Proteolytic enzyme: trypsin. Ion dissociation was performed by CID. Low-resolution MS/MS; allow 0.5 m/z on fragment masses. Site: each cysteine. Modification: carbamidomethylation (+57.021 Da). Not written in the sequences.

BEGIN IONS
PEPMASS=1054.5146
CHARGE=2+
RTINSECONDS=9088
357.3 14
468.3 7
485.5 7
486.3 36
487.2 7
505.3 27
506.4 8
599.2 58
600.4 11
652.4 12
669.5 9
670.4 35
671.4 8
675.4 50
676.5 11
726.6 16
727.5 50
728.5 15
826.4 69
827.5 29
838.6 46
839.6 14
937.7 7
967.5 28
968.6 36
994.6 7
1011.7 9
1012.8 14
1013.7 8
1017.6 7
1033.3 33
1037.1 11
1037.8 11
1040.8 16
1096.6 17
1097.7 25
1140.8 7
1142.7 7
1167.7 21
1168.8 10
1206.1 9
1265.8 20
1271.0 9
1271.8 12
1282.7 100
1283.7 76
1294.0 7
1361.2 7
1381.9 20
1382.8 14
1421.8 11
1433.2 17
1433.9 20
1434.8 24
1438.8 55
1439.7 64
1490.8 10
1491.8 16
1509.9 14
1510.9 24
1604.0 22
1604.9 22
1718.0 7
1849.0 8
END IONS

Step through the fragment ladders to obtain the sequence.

For the precursor at m/z 1054.5146 in charge state 2+, the neutral mass is 2107.015 Da.

y series from the C-terminal end, starting value H2O + H+ (19.018):
y? 505.3: +486.3 = a gap, not read here
y? 675.4: +170.1 = tentatively A + V, or G + L/I, order unknown
y? 838.6: +163.2 = Y
y? 967.5: +128.9 = E
y? 1096.6: +129.1 = E
y? 1167.7: +71.1 = A
y? 1282.7: +115.0 = D
y? 1381.9: +99.2 = V
y? 1438.8: +56.9 = G
y? 1509.9: +71.1 = A
From the final y ion to the full peptide (MH+): 598.1 = a gap, not read here

From a start of one proton (1.007), the b ions read from the N-terminal end:
b? 357.3: +356.3 = a gap, not read here
b? 486.3: +129.0 = E
b? 599.2: +112.9 = L/I
b? 670.4: +71.2 = A
b? 727.5: +57.1 = G
b? 826.4: +98.9 = V
b? 1012.8: +186.4 = tentatively W, or A + D, or E + G, or S + V, order unknown
b? 1433.9: +421.1 = a gap, not read here
b? 1490.8: +56.9 = G
b? 1604.0: +113.2 = L/I
b? 1718.0: +114.0 = N
b? 1849.0: +131.0 = M
How far from the last b ion to MH+ minus water? 241.0 = tentatively K/Q + L/I, order unknown

These steps get as far as [356.3]ELAGVDAEEYGLNM[241.0], leaving the gaps open. L = Leu or Ile.

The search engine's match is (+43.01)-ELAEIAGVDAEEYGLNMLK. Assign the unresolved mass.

The gap of 356.3 is (+43.01)-ELA, calculated 356.170.
The gap of 241.0 is LK, calculated 241.179.
Whole peptide: calculated 2107.014 Da, measured 2107.015.

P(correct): 90%
Peak assignments: 357.3 is b3; 468.3 is b4-H2O; 486.3 is b4; 487.2 is b4 isotope; 505.3 is y4; 506.4 is y4 isotope; 599.2 is b5; 600.4 is b5 isotope; 652.4 is b6-H2O; 670.4 is b6; 671.4 is b6 isotope; 675.4 is y6; 676.5 is y6 isotope; 727.5 is b7; 728.5 is b7 isotope; 826.4 is b8; 827.5 is b8 isotope; 838.6 is y7; 839.6 is y7 isotope; 967.5 is y8; 968.6 is y18^2; 994.6 is b10-H2O; 1012.8 is b10; 1013.7 is b10 isotope; 1096.6 is y9; 1167.7 is y10; 1168.8 is y10 isotope; 1265.8 is y11-NH3; 1282.7 is y11; 1283.7 is y11 isotope; 1381.9 is y12; 1382.8 is y12 isotope; 1421.8 is y13-NH3; 1433.9 is b13; 1438.8 is y13; 1490.8 is b14; 1491.8 is y14-H2O; 1509.9 is y14; 1604.0 is b15; 1604.9 is b15 isotope; 1718.0 is b16; 1849.0 is b17